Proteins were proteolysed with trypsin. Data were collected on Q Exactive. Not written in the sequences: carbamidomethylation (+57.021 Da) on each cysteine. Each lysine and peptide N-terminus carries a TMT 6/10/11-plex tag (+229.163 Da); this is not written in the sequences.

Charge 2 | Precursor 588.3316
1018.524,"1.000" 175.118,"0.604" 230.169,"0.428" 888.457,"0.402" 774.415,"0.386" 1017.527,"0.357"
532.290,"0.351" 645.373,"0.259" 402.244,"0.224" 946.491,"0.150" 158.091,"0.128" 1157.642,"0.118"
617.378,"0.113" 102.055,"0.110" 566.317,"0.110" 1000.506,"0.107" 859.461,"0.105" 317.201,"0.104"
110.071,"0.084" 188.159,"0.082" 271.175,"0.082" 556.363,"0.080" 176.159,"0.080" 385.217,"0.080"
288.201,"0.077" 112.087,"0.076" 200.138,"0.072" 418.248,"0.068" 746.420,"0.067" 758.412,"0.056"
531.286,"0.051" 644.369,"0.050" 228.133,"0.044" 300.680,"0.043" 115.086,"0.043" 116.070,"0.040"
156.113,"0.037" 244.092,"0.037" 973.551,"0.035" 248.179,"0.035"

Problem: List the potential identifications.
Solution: STNIENIR
Certainty: 99%

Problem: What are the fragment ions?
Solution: 102.055 [E immonium]; 112.087 [R-NH3 immonium]; 158.091 [y1-NH3]; 175.118 [y1]; 200.138 [int NI-CO]; 228.133 [int NI]; 230.169 [cleaved tag]; 244.092 [int EN]; 271.175 [y2-NH3]; 288.201 [y2]; 317.201 [b1]; 385.217 [y3-NH3]; 402.244 [y3]; 418.248 [b2]; 531.286 [y4]; 532.290 [b3]; 617.378 [a4]; 644.369 [y5]; 645.373 [b4]; 746.420 [a5]; 758.412 [y6]; 774.415 [b5]; 859.461 [y7]; 888.457 [b6]

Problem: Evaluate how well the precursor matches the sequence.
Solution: Calculated m/z 588.3327 implies an error of -1.9 ppm.

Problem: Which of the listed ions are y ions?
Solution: y1, y2, y3, y4, y5, y6 and y7.

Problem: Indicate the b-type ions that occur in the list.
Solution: b1, b2, b3, b4, b5 and b6.

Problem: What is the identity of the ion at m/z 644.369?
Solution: Ion y5 is the peak at m/z 644.369: the last 5 residues (IENIR), charge 1+.